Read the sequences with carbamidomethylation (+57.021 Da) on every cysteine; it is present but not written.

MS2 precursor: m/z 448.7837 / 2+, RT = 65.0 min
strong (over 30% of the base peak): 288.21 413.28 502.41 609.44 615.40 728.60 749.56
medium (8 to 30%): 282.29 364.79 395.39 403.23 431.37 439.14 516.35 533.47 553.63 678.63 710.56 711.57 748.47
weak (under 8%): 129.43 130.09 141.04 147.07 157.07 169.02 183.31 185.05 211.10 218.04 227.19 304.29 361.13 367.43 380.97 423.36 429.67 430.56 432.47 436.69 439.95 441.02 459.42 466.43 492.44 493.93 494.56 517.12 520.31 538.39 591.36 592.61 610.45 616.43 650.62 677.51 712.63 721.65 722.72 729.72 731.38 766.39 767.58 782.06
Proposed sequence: APILVDLR (prob. 99%)
Chemical formula: C41H73N11O11
Theoretical neutral mass: 895.5491 Da
Error: +4.2 ppm
Explained intensity: 64%
Cleavages seen: 6 of 7
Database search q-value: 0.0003
Species: Rhizobium leguminosarum
Order not shown by the fragments: L7-R8
Interpreted peaks: {"282.29": "b3+", "288.21": "y2+", "364.79": "y6++", "395.39": "b4+", "403.23": "y3+", "413.28": "y7++", "466.43": "a5+", "494.56": "b5+", "502.41": "y4+", "591.36": "b6-H2O+", "609.44": "b6+", "610.45": "b6+ isotope", "615.40": "y5+", "616.43": "y5+ isotope", "710.56": "y6-H2O+", "711.57": "y6-NH3+", "712.63": "y6-NH3+ isotope", "728.60": "y6+", "729.72": "y6+ isotope"}

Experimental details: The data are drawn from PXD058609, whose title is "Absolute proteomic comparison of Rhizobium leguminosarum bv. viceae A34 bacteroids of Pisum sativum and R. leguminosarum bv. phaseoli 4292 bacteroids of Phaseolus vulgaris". Sample conditions: material: root nodule bacteroids. Proteins were cut into peptides with trypsin. MS/MS on LTQ Orbitrap, fragmentation by CID. MS2 resolution: low (0.5 m/z tolerance).